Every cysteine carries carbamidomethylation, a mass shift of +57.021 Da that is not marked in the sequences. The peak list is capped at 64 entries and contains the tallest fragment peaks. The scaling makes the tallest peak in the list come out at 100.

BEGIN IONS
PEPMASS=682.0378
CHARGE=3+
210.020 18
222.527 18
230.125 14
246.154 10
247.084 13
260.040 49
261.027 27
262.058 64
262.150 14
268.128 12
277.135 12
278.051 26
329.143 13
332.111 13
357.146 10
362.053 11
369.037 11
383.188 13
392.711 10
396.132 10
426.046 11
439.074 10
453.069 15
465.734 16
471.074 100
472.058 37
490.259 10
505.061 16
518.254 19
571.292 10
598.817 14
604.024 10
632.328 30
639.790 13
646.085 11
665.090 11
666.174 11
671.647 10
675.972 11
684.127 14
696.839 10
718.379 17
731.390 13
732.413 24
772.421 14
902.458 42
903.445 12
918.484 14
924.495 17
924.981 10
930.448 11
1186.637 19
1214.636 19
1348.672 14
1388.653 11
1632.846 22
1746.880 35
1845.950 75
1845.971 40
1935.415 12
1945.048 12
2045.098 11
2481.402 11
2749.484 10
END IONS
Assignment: VVVNDIKDPFSVVEEINK
Match confidence: 90%
Lower-ranked matches: none
Formula: C92H150N22O30 | Mass error: +1.3 ppm | Backbone bonds with an ion: 6 of 17 | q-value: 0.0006 | Protein's organism: Saccharomyces cerevisiae | Neutral mass: 2043.092 Da | Residues the ladder does not order: D5-S11, E14-K18
Interpreted peaks: 632.328 is y5 | 731.390 is y6 | 1632.846 is y14 | 1746.880 is y15 | 1845.950 is y16 | 1214.636 is b11 | 598.817 is b11-H2O²⁺ | 1186.637 is a11

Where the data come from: Sample organism: Saccharomyces cerevisiae. Conditions of this sample: material: mitochondria. Proteolysis: trypsin. Data acquired on impact II. Fragments with a clear isotope pattern were recalculated as singly charged ions.